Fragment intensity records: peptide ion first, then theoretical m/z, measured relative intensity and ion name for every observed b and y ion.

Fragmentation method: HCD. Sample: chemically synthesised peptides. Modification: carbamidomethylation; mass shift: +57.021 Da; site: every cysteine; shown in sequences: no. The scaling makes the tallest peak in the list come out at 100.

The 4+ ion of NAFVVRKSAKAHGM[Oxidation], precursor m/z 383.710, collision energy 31
166.053 19 y1
186.087 6 b2
223.075 17 y2
315.655 2 y6^2
334.515 5 y9^3
360.134 9 y3
367.538 34 y10^3
400.561 100 y11^3
423.219 2 y8^2
431.171 10 y4
449.584 38 y12^3
473.263 9 y13^3
501.269 7 y9^2
550.803 45 y10^2
559.266 4 y5
600.338 49 y11^2
630.303 5 y6
673.872 7 y12^2
717.335 2 y7

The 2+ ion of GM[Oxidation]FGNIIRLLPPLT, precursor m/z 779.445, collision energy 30
120.066 1 y1
205.064 4 b2
233.150 1 y2
330.202 10 y3
352.133 1 b3
409.154 1 b4
427.255 100 y4
453.237 3 b8^2
509.779 3 b9^2
523.197 1 b5
540.339 1 y5
566.321 1 b10^2
614.847 3 b11^2
636.281 1 b6
663.374 6 b12^2
719.916 2 b13^2
749.365 1 b7
809.524 2 y7
905.466 1 b8
922.608 3 y8
1018.550 3 b9
1035.693 1 y9
1131.634 35 b10
1149.735 1 y10
1206.757 2 y11
1228.687 1 b11
1353.825 2 y12
1438.824 1 b13

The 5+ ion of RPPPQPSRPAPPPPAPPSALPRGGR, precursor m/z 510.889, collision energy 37
175.119 3 y1
254.161 7 b2
288.666 2 b5^2
289.162 1 y3
304.179 1 y9^3
336.530 4 y10^3
394.556 2 b11^3
407.238 2 y8^2
424.911 1 y13^3
455.764 23 y9^2
458.759 2 b8^2
459.258 1 b13^3
504.291 36 y10^2
507.286 1 b9^2
539.809 6 y11^2
542.316 1 y5
542.804 100 b10^2
588.336 15 y12^2
591.331 3 b11^2
636.862 3 y13^2
639.857 1 b12^2
659.038 1 y20^3
688.383 1 b13^2
772.428 2 b15^2
813.469 1 y8
910.522 4 y9
1007.574 1 y10